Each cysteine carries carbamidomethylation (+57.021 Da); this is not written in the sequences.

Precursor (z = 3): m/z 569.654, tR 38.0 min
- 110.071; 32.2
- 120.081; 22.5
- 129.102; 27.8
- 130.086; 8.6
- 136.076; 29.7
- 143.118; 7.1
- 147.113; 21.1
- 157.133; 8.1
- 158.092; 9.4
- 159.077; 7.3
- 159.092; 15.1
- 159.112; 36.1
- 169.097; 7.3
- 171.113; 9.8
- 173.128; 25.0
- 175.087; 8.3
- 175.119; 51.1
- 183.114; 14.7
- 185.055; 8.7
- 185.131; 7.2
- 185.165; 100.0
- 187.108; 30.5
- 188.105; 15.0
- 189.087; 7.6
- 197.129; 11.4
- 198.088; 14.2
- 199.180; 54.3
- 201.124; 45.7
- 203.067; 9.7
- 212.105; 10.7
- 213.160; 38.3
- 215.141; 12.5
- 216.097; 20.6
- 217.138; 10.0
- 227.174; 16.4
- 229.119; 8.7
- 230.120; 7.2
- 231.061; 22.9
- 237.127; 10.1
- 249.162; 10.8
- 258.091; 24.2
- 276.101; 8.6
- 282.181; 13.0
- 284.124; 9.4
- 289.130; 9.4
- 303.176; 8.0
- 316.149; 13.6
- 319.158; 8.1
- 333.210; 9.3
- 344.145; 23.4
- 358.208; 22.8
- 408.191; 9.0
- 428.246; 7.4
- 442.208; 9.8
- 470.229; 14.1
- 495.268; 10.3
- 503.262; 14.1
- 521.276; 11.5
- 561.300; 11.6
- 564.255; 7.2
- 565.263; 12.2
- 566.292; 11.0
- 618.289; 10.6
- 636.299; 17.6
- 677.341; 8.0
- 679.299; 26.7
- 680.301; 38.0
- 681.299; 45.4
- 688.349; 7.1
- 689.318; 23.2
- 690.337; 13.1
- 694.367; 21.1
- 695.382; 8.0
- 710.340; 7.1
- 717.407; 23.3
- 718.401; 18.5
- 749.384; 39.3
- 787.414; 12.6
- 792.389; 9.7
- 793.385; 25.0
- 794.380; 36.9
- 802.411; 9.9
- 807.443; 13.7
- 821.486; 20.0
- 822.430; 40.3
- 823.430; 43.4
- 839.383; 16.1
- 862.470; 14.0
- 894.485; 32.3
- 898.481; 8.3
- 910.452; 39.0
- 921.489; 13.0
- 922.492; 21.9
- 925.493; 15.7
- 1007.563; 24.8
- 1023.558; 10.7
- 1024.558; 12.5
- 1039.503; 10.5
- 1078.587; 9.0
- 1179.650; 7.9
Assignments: 147.11: y1 | 358.21: y3 | 495.27: y4 | 694.37: y6 | 807.44: y7 | 894.49: y8 | 1007.56: y9 | 1179.65: y11 | 213.16: b2 | 129.10: y1-18 | 130.09: y1-17 | 677.34: y6-17 | 695.38: y13-18^2 | 282.18: b3-18 | 185.17: a2 | 316.15: int. SVE | 110.07: Imm-H
Top candidate: VLSVETALSIQAHPNK
Confidence: 99%
Alternative assignments: none found
Formula: C75H127N21O24
Intensity explained: 22%
Bonds covered: 9 of 15
Organism: Bos taurus
Observed mass: 1705.940 Da
Order taken from the database: V1-L2, S3-E5, T6-A7, Q11-A12, P14-N15
Likely also present: DDLLNVCMR (2+), giving 175.12: y1 | 231.06: b2 | 344.15: b3 | 565.26: y4 | 679.30: y5 | 792.39: y6

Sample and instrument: Sampled organism(s): Bos taurus. The sample: strain: Holstein; material: rumen epithelium. Proteolytic enzyme: trypsin. For these measurements the instrument was Q Exactive HF and fragmentation was done by HCD.